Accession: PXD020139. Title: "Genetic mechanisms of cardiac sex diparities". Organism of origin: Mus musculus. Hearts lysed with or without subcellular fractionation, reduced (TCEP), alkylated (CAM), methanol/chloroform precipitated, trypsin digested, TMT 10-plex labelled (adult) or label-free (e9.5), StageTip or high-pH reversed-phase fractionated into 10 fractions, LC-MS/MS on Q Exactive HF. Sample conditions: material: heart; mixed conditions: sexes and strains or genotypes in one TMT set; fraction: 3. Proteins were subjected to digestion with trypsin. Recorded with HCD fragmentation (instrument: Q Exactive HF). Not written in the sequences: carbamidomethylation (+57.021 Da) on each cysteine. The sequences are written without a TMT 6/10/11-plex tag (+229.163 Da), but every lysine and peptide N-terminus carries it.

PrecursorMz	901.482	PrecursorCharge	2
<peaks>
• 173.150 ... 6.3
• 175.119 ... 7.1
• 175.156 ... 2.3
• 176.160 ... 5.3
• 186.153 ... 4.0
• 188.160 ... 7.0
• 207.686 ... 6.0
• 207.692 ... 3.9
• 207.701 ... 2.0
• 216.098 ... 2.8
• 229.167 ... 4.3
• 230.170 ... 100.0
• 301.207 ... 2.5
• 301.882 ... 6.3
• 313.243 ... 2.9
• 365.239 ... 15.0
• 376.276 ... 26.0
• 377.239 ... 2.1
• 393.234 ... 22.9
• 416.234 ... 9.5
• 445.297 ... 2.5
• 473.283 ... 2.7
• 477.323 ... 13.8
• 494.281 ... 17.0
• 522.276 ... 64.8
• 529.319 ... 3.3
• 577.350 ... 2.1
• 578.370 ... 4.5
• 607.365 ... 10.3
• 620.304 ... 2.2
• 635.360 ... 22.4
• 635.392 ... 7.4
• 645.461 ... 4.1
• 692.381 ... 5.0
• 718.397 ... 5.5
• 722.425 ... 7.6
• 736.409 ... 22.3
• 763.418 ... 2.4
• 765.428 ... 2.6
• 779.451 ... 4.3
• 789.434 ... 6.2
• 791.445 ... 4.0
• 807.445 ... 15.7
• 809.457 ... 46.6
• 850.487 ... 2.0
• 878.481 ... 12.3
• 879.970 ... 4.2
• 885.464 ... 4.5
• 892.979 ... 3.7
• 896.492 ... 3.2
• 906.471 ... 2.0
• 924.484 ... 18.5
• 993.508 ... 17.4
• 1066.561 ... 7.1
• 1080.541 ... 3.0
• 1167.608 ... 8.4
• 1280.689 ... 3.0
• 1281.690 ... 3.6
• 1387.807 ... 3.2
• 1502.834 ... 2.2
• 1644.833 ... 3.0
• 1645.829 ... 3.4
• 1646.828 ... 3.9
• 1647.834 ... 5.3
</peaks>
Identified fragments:
376.276 y1
477.323 y2
578.370 y3
635.392 y4
722.425 y5
809.457 y6
924.484 y7
1066.561 y9
1167.608 y10
1280.689 y11
393.234 b1
522.276 b2
635.360 b3
736.409 b4
807.445 b5
878.481 b6
993.508 b7
1080.541 b8
791.445 y6-H2O
906.471 y7-H2O
718.397 b4-H2O
789.434 b5-H2O
365.239 a1
494.281 a2
607.365 a3
779.451 a5
850.487 a6
230.170 intact tag
1281.690 y11 isotope
Interpretation: YEITAAN[+0.9840]SSGTTK
Confidence: very strong
Could also be: nothing close
Mods: deamidation on N7 | Bonds covered: 12 of 12 | Source protein: Titin (Ttn, A2ASS6) | Residues: 28336-28348 | Organism: Mus musculus | Precursor neutral mass: 1800.949 Da | Order not shown by the fragments: none